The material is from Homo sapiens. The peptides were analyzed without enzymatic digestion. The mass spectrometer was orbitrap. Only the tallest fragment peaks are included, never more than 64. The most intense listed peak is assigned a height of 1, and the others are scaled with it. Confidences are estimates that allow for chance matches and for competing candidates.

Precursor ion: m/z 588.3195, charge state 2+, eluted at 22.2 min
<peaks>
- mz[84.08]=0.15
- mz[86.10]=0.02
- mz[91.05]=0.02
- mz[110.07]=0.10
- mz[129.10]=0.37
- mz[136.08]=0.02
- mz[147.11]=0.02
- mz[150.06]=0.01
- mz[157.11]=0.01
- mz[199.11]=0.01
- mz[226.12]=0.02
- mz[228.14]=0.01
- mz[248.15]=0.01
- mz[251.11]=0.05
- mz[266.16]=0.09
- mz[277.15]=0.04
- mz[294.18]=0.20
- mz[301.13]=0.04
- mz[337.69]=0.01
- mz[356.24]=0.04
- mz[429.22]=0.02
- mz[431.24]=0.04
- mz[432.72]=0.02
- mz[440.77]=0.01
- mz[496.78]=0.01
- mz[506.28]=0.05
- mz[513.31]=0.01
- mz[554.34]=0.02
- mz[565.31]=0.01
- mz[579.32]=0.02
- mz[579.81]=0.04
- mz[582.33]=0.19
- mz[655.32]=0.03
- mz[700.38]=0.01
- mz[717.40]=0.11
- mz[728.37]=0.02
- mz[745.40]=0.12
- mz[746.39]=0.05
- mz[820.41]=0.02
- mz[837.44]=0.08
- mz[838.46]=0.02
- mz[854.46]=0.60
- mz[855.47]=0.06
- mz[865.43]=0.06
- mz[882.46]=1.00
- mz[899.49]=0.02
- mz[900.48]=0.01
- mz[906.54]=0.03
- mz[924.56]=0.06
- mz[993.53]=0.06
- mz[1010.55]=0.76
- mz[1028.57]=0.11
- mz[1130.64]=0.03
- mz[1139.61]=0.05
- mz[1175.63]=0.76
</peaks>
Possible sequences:
1) RAKPEYHKF (99%)
Molecular formula: C55H82N16O13; Monoisotopic mass: 1174.6247 Da; Explained intensity: 69%; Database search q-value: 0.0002; Taxon: Homo sapiens
Labelled peaks: 882.46 (b(7)); 1175.63 (precursor); 1010.55 (b(8)); 294.18 (y(2)); 582.33 (b(5)); 84.08 (imm(K-NH3)); 745.40 (b(6)); 717.40 (a(6)); 110.07 (imm(H)); 266.16 (internal HK); 993.53 (b(8)-NH3); 865.43 (b(7)-NH3); 431.24 (y(3)); 356.24 (b(3)); 301.13 (internal YH); 277.15 (y(2)-NH3); 579.81 (precursor-NH3(2+)); 655.32 (internal PEYHK); 136.08 (imm(Y)); 728.37 (b(6)-NH3); 820.41 (y(6)); 429.22 (internal YHK); 432.72 (b(7)-H2O(2+)); 554.34 (a(5)); 579.32 (precursor-H2O(2+)); 496.78 (b(8)-H2O(2+)); 228.14 (b(2)); 565.31 (b(5)-NH3)